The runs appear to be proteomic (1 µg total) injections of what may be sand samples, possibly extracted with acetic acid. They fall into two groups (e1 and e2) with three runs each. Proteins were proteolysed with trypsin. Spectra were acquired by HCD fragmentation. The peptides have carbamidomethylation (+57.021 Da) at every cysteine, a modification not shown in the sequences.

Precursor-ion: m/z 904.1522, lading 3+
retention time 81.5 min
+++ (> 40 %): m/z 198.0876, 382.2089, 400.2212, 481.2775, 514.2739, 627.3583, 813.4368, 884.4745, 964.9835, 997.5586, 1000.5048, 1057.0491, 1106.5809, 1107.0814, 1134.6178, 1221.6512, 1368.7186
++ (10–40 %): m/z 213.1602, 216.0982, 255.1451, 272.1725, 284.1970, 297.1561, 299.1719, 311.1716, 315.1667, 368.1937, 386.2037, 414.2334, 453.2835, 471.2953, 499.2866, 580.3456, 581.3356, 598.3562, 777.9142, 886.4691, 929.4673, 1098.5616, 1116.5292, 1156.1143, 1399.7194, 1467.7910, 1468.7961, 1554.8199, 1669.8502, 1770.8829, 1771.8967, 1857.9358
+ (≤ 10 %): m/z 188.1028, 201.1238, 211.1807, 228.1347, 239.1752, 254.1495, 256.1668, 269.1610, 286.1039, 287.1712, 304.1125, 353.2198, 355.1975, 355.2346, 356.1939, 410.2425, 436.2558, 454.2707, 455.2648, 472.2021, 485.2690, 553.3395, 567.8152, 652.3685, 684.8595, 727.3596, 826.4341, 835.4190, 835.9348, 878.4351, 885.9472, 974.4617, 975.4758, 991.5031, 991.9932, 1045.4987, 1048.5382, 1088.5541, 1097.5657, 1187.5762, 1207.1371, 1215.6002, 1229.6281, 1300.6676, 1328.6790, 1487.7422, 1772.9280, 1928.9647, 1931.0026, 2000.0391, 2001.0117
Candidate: AINTVVLAASTDSVFSHLAWINQPR
How sure: 99%
Other candidates: -
Mods: none
Theoretical neutral mass: 2709.4238 Da
Precursor error: +4.0 ppm
Cleavages seen: 21 of 24
Marked peaks:
mz,ion
1107.08,y20++ M+1
884.47,y7+
382.21,b4-H2O+
1368.72,y11+
813.44,y6+
1106.58,y20++
997.56,y8+
1221.65,y10+
481.28,b5-H2O+
1000.50,y18++
1134.62,y9+
400.22,b4+
627.36,y5+
1057.05,y19++
198.09,NT-H2O internal
964.98,y17++
514.27,y4+
272.17,y2+
929.47,y16++
216.10,NT internal
297.16,NTV-H2O internal
299.17,b3+
499.29,b5+
315.17,NTV internal
1554.82,y13+
284.20,VLA internal
580.35,b6-H2O+
1857.94,y16+
598.36,b6+
777.91,y13++
1669.85,y14+
581.34,b6-NH3+
1771.90,y15+ M+1
213.16,VL internal
1156.11,b22++
1468.80,y12+ M+1
414.23,NTVV internal
1467.79,y12+
471.30,a5+
255.15,y2-NH3+
1770.88,y15+
885.95,y15++
1097.57,y20-H2O++
188.10,NT-CO internal
1928.96,y17+
1048.54,y19-NH3++
228.13,IN internal
684.86,y11++
991.99,y18-NH3++
567.82,y9++
201.12,TV internal
356.19,INQ internal
355.23,VLAA internal
256.17,LAA internal
286.10,STD-H2O internal
304.11,STD internal
991.50,y18-H2O++